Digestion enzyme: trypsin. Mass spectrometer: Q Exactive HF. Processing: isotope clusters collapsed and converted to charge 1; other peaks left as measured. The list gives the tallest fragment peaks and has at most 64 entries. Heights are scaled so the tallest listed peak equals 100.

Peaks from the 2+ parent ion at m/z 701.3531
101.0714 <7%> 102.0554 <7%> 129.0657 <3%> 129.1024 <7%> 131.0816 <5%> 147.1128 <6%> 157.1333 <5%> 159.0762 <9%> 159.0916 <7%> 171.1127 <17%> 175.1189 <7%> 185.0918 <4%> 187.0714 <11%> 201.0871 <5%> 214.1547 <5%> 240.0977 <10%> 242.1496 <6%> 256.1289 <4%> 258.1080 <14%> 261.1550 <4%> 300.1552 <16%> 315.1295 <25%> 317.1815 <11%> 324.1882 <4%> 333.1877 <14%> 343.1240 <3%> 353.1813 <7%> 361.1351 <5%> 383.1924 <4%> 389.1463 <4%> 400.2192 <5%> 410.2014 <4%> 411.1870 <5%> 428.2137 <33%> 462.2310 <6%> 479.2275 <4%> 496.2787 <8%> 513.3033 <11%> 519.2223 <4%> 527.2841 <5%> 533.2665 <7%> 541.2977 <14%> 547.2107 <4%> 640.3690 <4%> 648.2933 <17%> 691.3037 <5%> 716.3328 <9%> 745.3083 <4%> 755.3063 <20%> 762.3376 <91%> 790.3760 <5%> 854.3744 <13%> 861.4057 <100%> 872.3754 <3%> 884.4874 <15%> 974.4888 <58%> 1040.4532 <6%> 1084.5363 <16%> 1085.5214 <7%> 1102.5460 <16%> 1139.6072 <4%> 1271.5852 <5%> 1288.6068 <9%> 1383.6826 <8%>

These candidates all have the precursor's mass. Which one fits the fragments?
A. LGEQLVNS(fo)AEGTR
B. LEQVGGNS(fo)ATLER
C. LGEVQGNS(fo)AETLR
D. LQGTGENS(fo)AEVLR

Choose A, LGEQLVNS(fo)AEGTR. How many b and y ions match? 15 for A, 3 for B, 6 for C and 4 for D.

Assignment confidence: fairly confident
Annotated peaks: 861.4057 y8 | 762.3376 y7 | 974.4888 y9 | 428.2137 b4 | 315.1295 internal-GEQ | 171.1127 b2 | 648.2933 y6 | 1102.5460 y10 | 300.1552 b3 | 1084.5363 y10-18 | 333.1877 y3 | 258.1080 internal-EQ | 541.2977 b5 | 187.0714 internal-GE | 513.3033 a5 | 240.0977 internal-EQ-18 | 1288.6068 y12 | 159.0762 internal-GT | 1085.5214 y10-17 | 533.2665 y5 | 175.1189 y1 | 102.0554 Imm-E | 101.0714 Imm-Q | 242.1496 internal-QL | 462.2310 y4 | 201.0871 internal-AE | 411.1870 b4-17 | 1271.5852 y12-17 | 400.2192 a4 | 214.1547 internal-QL-28 | 131.0816 internal-GT-28 | 640.3690 b6 | 745.3083 y7-17 | 410.2014 b4-18